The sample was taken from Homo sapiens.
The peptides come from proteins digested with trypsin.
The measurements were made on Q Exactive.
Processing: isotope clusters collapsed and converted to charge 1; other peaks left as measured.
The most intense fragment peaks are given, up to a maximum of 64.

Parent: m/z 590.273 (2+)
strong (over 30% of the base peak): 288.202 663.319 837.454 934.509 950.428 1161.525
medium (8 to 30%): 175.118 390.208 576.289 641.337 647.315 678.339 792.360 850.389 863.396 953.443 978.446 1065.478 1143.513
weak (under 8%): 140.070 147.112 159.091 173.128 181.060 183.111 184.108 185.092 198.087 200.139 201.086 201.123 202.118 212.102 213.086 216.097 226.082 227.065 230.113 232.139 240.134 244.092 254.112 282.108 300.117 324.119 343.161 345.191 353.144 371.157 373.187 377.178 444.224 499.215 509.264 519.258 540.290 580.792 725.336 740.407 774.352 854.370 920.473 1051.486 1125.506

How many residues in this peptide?
Residue count: 11.

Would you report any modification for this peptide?
Negative.

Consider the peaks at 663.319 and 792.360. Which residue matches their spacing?
Observed difference: 129.041. Matching residue: glutamate (E). Residue mass: 129.043.

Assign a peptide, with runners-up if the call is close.
QTSAESWGTGR
Posterior probability: 99%

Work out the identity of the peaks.
159.091: imm W
175.118: y1+
198.087: GTG-H2O internal
202.118: a2+
212.102: b2-H2O+
213.086: b2-NH3+
216.097: GTG internal
230.113: b2+
232.139: y2+
300.117: b3-NH3+
371.157: b4-NH3+
390.208: y4+
499.215: b5-H2O+
576.289: y5+
663.319: y6+
774.352: y7-H2O+
792.360: y7+
863.396: y8+
950.428: y9+
1051.486: y10+

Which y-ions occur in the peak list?
y1, y2, y4, y5, y6, y7, y8, y9 and y10.

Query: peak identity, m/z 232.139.
mz=232.139; ion=y2+; description=the last 2 residues (GR), charge 1+

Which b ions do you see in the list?
b2.